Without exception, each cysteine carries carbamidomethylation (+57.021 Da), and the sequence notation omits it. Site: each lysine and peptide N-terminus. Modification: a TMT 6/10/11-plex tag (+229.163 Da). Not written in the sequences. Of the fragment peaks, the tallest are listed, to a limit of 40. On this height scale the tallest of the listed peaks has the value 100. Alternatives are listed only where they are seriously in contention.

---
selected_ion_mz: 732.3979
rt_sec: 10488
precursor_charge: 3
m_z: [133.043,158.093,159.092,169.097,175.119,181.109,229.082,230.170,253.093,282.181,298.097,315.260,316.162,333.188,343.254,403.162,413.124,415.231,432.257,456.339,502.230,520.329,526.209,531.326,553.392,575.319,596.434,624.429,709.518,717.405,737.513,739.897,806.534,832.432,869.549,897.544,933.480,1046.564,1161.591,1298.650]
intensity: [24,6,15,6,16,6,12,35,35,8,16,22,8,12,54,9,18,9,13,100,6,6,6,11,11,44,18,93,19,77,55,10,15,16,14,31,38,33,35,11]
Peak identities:
* 133.043 = C(cam) immonium
* 158.093 = y1-17
* 159.092 = W immonium
* 169.097 = int(PA)
* 175.119 = y1
* 230.170 = whole tag
* 253.093 = int(HD)
* 282.181 = int(LPA)
* 298.097 = int(CH)
* 315.260 = a1
* 316.162 = y3-17
* 333.188 = y3
* 343.254 = b1
* 403.162 = int(TDW)
* 413.124 = int(CHD)
* 415.231 = y4-17
* 432.257 = y4
* 456.339 = b2
* 502.230 = int(TDWV)
* 526.209 = int(LCHD)
* 531.326 = y5
* 553.392 = b3
* 575.319 = b8^2
* 596.434 = a4
* 624.429 = b4
* 709.518 = a5
* 717.405 = y6
* 737.513 = b5
* 739.897 = b11^2
* 832.432 = y7
* 869.549 = a6
* 897.544 = b6
* 933.480 = y8
* 1046.564 = y9
* 1161.591 = y10
* 1298.650 = y11
What it could be:
* ILPALCHDITDWVVGTR	0.99
Calculated monoisotopic mass: 2194.1771 Da
Precursor error: -2.4 ppm
Explained intensity: 96%
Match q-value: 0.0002
Source protein: Dynein axonemal assembly factor 5 (DNAAF5, Q86Y56)
Protein's organism: Homo sapiens
Measured neutral mass: 2194.172 Da
Stretches of unproven order: G15-T16

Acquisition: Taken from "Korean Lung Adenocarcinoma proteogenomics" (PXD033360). The sample analysed here came from Homo sapiens. Experimental condition: material: lung tissue; clinical group: never-smoker lung adenocarcinoma without EGFR or ALK alteration; extract: tryptic peptides, high-pH reversed-phase fraction, global proteome; fraction: 21. The protease here was trypsin. Which instrument and fragmentation? Q Exactive and HCD.